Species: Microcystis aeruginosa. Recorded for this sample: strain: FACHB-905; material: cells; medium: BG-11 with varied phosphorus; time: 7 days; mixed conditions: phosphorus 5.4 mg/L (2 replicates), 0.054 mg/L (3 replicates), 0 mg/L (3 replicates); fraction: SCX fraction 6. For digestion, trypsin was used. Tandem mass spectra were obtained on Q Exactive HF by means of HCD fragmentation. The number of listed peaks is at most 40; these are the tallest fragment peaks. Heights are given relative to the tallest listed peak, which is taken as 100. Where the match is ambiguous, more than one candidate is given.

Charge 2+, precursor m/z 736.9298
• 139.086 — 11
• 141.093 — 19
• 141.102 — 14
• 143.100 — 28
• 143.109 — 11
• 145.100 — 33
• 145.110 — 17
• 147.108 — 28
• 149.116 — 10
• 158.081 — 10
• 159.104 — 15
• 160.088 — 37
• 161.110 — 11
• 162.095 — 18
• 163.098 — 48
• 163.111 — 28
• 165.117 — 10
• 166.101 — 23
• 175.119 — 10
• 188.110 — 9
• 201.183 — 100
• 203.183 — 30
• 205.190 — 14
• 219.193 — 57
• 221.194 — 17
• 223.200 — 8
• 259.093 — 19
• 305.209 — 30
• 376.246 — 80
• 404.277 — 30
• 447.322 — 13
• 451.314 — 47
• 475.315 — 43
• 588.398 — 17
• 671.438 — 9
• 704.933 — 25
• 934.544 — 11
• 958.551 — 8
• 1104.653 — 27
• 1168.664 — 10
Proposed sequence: (+304.21)-AVLM(+15.99)ATDK(+304.21) - 0.95
Mods: an iTRAQ 8-plex tag on the N-terminus, oxidation on M4 and an iTRAQ 8-plex tag on K8
Elemental formula: C50[13C]14H113N15[15N]2O19S
Backbone bonds with an ion: 4 of 7
Residues whose order the peaks leave open: M4-D7
Labelled peaks:
y_1	451.314
b_1	376.246
b_2	475.315
b_3	588.398
b_4-CH4SO	671.438
b_7-CH4SO	958.551
a_2	447.322
prec-CH4SO 2+	704.933